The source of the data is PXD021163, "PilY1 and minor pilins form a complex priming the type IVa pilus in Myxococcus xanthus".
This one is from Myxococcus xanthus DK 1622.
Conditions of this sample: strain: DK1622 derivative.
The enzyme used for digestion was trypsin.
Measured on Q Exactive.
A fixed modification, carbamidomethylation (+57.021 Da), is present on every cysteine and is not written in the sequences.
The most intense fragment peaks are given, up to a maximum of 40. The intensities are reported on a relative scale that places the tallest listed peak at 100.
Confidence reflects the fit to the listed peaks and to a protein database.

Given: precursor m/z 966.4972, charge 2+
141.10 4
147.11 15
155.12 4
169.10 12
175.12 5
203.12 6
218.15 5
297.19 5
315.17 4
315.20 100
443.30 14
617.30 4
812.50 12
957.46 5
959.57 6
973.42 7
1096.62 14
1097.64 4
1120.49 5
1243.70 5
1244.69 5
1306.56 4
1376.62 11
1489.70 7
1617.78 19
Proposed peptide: VMDNTQFHFGQALKPAK
Confidence: 0.99
Other possibilities: n/a
Modified residues: none | Molecular formula: C87H134N24O24S | Precursor mass error: +3.9 ppm | Matched intensity: 87% | Bonds covered: 9 of 16 | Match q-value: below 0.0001 | Protein match: Oxidase, FAD binding (MXAN_1676, Q1DBP5) | Location: 379-395 | Taxon: Myxococcus xanthus | Precursor neutral mass: 1930.980 Da
Peak labels: 141.10 internal-PA-CO, 147.11 y1, 169.10 internal-PA, 203.12 a2, 218.15 y2, 297.19 y3-H2O, 315.20 y3, 443.30 y4, 812.50 y8, 959.57 y9, 973.42 b8, 1096.62 y10, 1120.49 b9, 1243.70 y11, 1376.62 b12, 1489.70 b13, 1617.78 b14